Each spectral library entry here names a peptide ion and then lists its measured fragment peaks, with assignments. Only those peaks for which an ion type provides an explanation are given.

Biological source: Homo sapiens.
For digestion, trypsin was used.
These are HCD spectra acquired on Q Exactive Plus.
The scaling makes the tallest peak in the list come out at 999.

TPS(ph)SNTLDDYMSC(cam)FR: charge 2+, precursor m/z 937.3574
863.354 | 999 = y6
1093.408 | 866 = y8
978.381 | 721 = y7
175.119 | 664 = y1
569.249 | 605 = y4
199.108 | 567 = b2
171.113 | 468 = a2
1206.490 | 455 = y9
700.290 | 429 = y5
1307.544 | 413 = y10
120.081 | 408 = immonium F
268.130 | 386 = b3-98
482.220 | 223 = y3
136.076 | 205 = immonium Y
1508.609 | 192 = y12
Certainty: fairly high

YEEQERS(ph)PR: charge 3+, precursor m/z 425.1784
136.076 | 999 = immonium Y
272.172 | 407 = y2
175.119 | 238 = y1
506.745 | 212 = y8-98^2
442.225 | 139 = y7-98^2
265.118 | 95 = a2
377.700 | 77 = y6-98^2
112.087 | 76 = immonium R-17
341.194 | 62 = y3-98
102.056 | 50 = immonium E
249.150 | 44 = y4-98^2
255.146 | 40 = y2-17
240.098 | 20 = internal EQ-18
158.092 | 19 = y1-17
258.109 | 18 = internal EQ
Certainty: high